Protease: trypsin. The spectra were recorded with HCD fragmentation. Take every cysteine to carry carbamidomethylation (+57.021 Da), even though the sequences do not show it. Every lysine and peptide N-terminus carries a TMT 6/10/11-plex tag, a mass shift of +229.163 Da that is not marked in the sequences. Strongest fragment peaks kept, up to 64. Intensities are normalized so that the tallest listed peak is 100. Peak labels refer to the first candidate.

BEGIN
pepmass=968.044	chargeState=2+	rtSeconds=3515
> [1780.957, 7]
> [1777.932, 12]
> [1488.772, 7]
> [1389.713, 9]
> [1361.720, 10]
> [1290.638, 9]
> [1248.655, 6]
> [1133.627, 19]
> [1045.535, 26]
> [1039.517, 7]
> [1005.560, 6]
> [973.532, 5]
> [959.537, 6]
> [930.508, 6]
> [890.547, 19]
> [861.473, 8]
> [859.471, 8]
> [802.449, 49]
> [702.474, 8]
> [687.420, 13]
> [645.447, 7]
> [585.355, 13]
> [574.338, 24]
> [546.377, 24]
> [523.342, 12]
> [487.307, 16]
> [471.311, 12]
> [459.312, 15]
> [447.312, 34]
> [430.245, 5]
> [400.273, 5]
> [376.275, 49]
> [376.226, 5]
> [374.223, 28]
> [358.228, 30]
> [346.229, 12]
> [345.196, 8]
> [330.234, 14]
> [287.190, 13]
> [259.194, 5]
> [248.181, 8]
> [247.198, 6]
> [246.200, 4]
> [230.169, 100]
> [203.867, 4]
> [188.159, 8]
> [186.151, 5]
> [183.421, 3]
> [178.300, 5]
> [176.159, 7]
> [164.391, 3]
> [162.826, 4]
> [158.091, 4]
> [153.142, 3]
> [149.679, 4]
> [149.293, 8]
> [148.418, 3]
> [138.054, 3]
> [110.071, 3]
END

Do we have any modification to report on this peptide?
No, there is none to report.

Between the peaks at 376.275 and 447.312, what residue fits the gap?
The distance between the peaks is 71.037, which fits the residue mass of alanine (A), 71.037.

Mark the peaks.
376.275 is y1 +K, 447.312 is y2 +A, 546.377 is y3 +V, 645.447 is y4 +V, 702.474 is y5 +G, 890.547 is y7 +ST, 1133.627 is y10 +GAD, 1248.655 is y11 +D, 287.190 is b1 +G, 374.223 is b2 +S, 487.307 is b3 +L, 574.338 is b4 +S, 687.420 is b5 +L, 802.449 is b6 +D, 859.471 is b7 +G, 930.508 is b8 +A, 1045.535 is b9 +D, 1290.638 is b12 +STG, 1389.713 is b13 +V, 1488.772 is b14 +V, 259.194 is a1, 346.229 is a2, 459.312 is a3, 959.537 is precursor-NH3 2+, 230.169 is intact tag

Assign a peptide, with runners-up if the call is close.
1. GSLSLDGADSTGVVAK | 0.99